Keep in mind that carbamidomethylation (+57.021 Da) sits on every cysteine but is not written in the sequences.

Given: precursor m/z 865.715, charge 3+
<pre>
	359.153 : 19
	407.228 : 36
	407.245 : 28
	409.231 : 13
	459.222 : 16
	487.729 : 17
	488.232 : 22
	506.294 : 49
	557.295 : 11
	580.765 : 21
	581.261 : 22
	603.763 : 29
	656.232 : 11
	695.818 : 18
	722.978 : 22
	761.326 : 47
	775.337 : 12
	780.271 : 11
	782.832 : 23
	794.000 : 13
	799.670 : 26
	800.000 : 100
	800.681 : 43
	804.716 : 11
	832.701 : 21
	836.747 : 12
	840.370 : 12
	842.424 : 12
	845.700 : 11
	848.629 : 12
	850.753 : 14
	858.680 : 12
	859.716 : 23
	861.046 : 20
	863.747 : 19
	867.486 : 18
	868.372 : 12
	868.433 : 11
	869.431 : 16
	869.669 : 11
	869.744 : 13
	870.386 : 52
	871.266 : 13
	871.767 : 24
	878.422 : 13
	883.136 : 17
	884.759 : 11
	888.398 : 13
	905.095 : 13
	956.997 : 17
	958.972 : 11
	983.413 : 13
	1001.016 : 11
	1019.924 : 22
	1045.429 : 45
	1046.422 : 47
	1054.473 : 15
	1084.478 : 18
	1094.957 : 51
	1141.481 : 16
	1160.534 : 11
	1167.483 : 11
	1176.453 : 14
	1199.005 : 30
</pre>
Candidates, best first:
1. VVN[+0.9840]DKPDFECMVEGHTDDVPYK: likely, 80%
Labelled peaks: y3 (407.23) | y4 (506.29) | y8(2+) (487.73) | y10 (1160.53) | y10(2+) (580.77) | y12(2+) (695.82) | y14(2+) (840.37) | y17(2+) (1019.92) | y19(2+) (1141.48) | y19(3+) (761.33) | y20(2+) (1199.01) | y20(3+) (799.67) | b5 (557.30) | b13(2+) (782.83) | b18(2+) (1045.43) | b19(2+) (1094.96) | prec-H2O(3+) (859.72) | int N[+0.9840]DK (359.15) | int PDFECM (780.27)

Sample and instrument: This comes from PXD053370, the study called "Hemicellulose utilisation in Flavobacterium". The sample originates from Flavobacterium sp. F52. Sample details: strain: DSM2064 (UW101); material: whole cells; medium: minimal A medium with xyloglucan. Proteins were digested with trypsin. Recorded on Orbitrap Fusion.